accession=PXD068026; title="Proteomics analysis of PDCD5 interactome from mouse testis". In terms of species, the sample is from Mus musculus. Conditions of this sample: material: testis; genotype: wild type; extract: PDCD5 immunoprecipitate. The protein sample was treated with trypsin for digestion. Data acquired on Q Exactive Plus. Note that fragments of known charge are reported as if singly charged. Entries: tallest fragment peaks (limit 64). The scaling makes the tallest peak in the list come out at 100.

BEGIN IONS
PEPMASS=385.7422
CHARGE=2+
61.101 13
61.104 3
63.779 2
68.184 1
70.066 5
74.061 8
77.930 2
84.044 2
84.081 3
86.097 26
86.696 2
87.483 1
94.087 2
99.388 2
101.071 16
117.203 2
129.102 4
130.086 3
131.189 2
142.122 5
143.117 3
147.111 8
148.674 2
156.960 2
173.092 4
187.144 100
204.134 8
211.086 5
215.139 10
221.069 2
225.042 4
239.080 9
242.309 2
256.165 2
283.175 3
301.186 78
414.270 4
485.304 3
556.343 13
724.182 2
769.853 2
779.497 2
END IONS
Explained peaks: y1+ = 147.111 | y2+ = 204.134 | y3+ = 301.186 | y4+ = 414.270 | y5+ = 485.304 | y6+ = 556.343 | b2+ = 215.139 | y1-H2O+ = 129.102 | y1-NH3+ = 130.086 | y3-H2O+ = 283.175 | a1+ = 74.061 | a2+ = 187.144 | IAA internal = 256.165 | imm(P) = 70.066 | imm(K-NH3) = 84.081 | imm(L/I) = 86.097
Potential peptides:
1. TIAALPGK, confident
Mods: none; Share of listed intensity explained: 75%; Backbone bonds with an ion: 6 of 7; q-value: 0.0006; Protein: Protein deacetylase HDAC6 (Hdac6, Q9Z2V5); Protein positions: 881-888; Protein's organism: Mus musculus; Measured neutral mass: 769.470 Da; Order taken from the database: T1-I2